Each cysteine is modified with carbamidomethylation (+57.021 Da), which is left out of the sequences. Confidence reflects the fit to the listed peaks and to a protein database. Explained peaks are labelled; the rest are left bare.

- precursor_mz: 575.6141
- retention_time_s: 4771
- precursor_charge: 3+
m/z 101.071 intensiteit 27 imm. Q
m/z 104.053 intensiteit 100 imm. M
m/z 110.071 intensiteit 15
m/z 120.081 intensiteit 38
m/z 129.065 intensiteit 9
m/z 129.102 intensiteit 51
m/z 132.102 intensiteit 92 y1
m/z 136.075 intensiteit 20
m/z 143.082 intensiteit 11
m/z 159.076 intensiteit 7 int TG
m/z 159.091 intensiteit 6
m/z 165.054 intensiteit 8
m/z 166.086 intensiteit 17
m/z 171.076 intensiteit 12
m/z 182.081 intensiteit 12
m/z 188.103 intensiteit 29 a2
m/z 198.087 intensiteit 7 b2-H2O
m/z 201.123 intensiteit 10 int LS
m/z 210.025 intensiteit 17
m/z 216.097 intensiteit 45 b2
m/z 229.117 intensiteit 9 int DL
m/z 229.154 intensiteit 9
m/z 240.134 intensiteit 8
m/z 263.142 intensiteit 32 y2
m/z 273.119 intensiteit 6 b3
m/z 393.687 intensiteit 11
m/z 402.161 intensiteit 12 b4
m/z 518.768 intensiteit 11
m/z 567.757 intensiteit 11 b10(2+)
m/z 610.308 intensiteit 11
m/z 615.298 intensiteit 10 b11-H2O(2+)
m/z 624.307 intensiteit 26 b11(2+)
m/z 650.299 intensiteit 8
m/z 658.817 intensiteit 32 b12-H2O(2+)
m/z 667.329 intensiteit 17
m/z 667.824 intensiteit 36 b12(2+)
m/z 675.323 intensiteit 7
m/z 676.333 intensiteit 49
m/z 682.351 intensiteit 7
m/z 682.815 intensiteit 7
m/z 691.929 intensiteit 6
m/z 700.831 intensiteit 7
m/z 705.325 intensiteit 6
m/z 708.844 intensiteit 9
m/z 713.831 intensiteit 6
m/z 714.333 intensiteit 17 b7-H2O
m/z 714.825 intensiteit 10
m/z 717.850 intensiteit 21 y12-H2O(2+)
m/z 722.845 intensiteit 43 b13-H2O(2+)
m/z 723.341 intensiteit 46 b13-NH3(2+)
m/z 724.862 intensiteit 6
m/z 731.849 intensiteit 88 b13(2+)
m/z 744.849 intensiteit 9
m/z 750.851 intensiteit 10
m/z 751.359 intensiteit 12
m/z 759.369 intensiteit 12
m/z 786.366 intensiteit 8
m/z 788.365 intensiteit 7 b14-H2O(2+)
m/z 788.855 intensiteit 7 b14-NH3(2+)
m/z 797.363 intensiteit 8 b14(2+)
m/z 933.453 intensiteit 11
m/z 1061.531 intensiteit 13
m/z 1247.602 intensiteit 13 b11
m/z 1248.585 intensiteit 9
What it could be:
1. NTGEKTTMRDLSQML (99%)
Theoretical neutral mass: 1723.8233 Da | Intensity explained: 60% | Protein match: Syntaxin-binding protein 1 (STXBP1, P61764) | Observed mass: 1723.820 Da | Termini: one end was not made by the enzyme | Residues whose order the peaks leave open: N1-T2, K5-D10

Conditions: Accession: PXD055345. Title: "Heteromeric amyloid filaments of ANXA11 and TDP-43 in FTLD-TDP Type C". The sample comes from Homo sapiens. Digestion enzyme: chymotrypsin. Instrument: Q Exactive Plus, HCD.